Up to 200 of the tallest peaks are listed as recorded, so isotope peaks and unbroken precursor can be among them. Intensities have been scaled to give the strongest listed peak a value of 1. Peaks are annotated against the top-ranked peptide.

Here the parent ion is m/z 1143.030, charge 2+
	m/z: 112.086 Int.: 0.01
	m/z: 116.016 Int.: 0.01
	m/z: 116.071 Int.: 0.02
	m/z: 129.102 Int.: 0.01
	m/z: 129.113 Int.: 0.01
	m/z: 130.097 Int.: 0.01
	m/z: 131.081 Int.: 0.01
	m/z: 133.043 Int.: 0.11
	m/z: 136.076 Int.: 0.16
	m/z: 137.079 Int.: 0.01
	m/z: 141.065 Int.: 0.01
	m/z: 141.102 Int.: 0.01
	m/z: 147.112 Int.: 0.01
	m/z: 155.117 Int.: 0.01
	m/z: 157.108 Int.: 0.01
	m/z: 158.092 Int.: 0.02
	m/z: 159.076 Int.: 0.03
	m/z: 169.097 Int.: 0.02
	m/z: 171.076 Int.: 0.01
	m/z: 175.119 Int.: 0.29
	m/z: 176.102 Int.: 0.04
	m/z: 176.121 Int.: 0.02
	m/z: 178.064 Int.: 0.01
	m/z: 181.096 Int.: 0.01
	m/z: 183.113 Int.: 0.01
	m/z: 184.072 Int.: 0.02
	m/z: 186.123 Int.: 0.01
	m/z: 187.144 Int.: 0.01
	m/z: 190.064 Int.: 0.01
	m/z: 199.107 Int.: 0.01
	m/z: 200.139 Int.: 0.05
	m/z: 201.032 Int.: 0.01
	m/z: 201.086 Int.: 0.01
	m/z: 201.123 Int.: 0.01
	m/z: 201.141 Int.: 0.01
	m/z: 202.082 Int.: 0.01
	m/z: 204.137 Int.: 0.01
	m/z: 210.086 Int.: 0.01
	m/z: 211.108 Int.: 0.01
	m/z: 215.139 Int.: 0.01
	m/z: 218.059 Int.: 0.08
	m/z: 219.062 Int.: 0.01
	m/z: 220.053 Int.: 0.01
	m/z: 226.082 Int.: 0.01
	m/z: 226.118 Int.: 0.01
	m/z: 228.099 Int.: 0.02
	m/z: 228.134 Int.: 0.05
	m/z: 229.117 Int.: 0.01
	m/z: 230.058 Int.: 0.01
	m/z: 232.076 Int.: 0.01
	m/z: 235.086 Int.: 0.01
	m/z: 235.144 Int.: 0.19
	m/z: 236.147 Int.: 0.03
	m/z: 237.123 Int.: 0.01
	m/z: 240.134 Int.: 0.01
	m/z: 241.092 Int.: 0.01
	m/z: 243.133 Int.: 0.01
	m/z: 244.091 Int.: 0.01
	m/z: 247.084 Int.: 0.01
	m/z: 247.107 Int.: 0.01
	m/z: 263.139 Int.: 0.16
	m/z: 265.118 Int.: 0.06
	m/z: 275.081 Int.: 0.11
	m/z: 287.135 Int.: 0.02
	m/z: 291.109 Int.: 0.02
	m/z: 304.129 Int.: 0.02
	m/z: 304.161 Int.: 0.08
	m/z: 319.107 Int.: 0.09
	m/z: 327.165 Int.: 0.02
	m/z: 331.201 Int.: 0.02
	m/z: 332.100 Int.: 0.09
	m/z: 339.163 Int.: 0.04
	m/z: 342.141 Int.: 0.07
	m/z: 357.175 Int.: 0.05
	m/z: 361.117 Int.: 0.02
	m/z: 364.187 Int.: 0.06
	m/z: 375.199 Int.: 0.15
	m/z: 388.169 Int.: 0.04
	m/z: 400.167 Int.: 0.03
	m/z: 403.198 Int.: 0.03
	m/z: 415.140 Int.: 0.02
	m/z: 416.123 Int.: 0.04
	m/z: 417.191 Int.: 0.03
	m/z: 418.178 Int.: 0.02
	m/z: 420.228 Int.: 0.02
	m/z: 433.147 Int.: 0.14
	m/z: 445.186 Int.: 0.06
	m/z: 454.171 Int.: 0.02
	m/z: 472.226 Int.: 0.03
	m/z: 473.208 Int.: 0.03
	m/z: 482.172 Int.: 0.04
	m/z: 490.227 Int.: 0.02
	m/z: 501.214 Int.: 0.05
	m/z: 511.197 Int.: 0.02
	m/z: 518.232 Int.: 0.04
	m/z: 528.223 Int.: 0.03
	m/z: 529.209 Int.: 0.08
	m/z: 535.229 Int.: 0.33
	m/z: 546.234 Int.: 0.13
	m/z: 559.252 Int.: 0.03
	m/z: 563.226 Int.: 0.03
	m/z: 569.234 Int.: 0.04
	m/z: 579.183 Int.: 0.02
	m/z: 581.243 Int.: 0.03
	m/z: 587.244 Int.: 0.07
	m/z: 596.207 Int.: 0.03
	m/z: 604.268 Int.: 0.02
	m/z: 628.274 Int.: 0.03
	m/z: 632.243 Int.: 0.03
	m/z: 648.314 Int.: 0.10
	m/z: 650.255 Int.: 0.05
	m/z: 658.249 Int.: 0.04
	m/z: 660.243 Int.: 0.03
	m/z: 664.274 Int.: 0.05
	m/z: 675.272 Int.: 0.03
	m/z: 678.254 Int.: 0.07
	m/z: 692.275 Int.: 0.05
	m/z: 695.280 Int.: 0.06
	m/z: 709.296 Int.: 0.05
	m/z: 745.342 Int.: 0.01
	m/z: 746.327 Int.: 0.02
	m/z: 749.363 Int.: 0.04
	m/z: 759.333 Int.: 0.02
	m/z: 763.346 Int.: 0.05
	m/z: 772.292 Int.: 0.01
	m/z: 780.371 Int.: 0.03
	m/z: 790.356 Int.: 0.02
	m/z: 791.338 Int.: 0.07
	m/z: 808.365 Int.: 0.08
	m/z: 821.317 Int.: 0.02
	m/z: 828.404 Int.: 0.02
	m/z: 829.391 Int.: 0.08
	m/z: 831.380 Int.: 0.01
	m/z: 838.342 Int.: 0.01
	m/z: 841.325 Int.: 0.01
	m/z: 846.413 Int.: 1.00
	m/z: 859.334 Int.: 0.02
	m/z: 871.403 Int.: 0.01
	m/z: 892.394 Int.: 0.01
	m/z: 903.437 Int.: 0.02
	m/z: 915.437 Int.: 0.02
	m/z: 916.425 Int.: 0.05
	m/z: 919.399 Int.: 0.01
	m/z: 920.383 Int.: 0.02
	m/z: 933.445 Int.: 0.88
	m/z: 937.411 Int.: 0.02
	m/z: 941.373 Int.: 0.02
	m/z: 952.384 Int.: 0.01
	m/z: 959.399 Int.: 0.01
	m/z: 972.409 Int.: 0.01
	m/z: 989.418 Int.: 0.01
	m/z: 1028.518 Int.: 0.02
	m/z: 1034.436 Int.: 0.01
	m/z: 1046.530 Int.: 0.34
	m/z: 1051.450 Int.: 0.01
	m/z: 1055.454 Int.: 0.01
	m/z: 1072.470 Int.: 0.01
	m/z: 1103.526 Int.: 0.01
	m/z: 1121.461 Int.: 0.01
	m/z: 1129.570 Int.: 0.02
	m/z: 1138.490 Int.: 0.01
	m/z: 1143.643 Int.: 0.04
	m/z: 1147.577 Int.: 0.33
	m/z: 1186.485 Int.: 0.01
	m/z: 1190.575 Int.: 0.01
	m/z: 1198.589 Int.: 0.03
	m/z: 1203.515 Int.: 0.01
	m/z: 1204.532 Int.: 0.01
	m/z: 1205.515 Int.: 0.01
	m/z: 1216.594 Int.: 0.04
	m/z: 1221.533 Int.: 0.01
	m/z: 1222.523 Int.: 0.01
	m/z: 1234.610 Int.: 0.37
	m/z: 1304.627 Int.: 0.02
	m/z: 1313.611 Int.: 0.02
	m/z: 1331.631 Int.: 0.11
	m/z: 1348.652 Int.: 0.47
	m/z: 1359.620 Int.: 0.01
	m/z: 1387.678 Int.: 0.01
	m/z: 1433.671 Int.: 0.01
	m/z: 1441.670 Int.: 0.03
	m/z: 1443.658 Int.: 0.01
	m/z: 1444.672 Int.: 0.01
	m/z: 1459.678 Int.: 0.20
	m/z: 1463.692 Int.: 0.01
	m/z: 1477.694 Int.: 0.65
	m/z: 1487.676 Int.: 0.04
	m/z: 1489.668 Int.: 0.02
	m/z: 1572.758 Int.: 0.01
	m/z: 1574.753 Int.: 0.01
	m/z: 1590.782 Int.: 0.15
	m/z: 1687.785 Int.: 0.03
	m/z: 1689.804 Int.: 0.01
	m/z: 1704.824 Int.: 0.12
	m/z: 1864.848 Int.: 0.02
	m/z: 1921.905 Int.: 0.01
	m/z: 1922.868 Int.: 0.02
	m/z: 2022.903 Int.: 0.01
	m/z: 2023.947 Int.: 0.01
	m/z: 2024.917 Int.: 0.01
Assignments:
175.119 → y1 +R
304.161 → y2 +E
375.199 → y3 +A
535.229 → y4 +C(cam)
648.314 → y5 +L
749.363 → y6 +T
846.413 → y7 +P
933.445 → y8 +S
1046.530 → y9 +L
1147.577 → y10 +T
1234.610 → y11 +S
1348.652 → y12 +N
1477.694 → y13 +E
1590.782 → y14 +I
1704.824 → y15 +N
1864.848 → y16 +C(cam)
263.139 → b2 +VY
364.187 → b3 +T
581.243 → b5 +GC(cam)
695.280 → b6 +N
808.365 → b7 +I
937.411 → b8 +E
1051.450 → b9 +N
1138.490 → b10 +S
157.108 → y1-H2O
158.092 → y1-NH3
287.135 → y2-NH3
828.404 → y7-H2O
829.391 → y7-NH3
915.437 → y8-H2O
916.425 → y8-NH3
1028.518 → y9-H2O
1129.570 → y10-H2O
1216.594 → y11-H2O
1331.631 → y12-NH3
1459.678 → y13-H2O
1572.758 → y14-H2O
1687.785 → y15-NH3
403.198 → b4-H2O
563.226 → b5-H2O
678.254 → b6-NH3
790.356 → b7-H2O
791.338 → b7-NH3
919.399 → b8-H2O
920.383 → b8-NH3
1121.461 → b10-NH3
235.144 → a2
780.371 → a7
131.081 → internal TG-CO
141.065 → internal TG-H2O
159.076 → internal TG
181.096 → internal PT-H2O
183.113 → internal LS-H2O
184.072 → internal NS-H2O
187.144 → internal TL-CO
190.064 → internal GC(cam)-CO
199.107 → internal PT
200.139 → internal NI-CO
201.086 → internal AE
201.123 → internal LS
202.082 → internal NS
215.139 → internal TL
218.059 → internal GC(cam)
226.082 → internal EN-H2O
228.134 → internal NI
232.076 → internal C(cam)A
237.123 → internal YT-CO
243.133 → internal IE
244.091 → internal EN
247.084 → internal C(cam)N-CO
247.107 → internal YT-H2O
265.118 → internal YT
275.081 → internal C(cam)N
319.107 → internal TGC(cam)
332.100 → internal GC(cam)N
357.175 → internal NIE
361.117 → internal C(cam)AE
433.147 → internal TGC(cam)N
445.186 → internal GC(cam)NI
482.172 → internal YTGC(cam)
112.086 → immonium R-NH3
129.113 → immonium R
133.043 → immonium C(cam)
136.076 → immonium Y
137.079 → immonium Y M+1
176.121 → y1 M+1
219.062 → internal GC(cam) M+1
236.147 → a2 M+1
Proposed peptide: VYTGC(cam)NIENSTLSPTLC(cam)AER
Estimated confidence: 99%
Next best: nothing close
Monoisotopic mass: 2284.0464 Da
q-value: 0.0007
Precursor neutral mass: 2284.045 Da

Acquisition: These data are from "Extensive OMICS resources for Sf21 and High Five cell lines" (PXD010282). Organisms in this study: Spodoptera frugiperda and Trichoplusia ni. Sample details: strain: Sf21; material: cells; extract: tryptic peptides, high pH reversed-phase prefractionated; method: MaxQuant Andromeda peak list, HCD FTMS. Enzyme used for proteolysis: trypsin. The software merged each recognised isotope cluster into one peak at charge 1.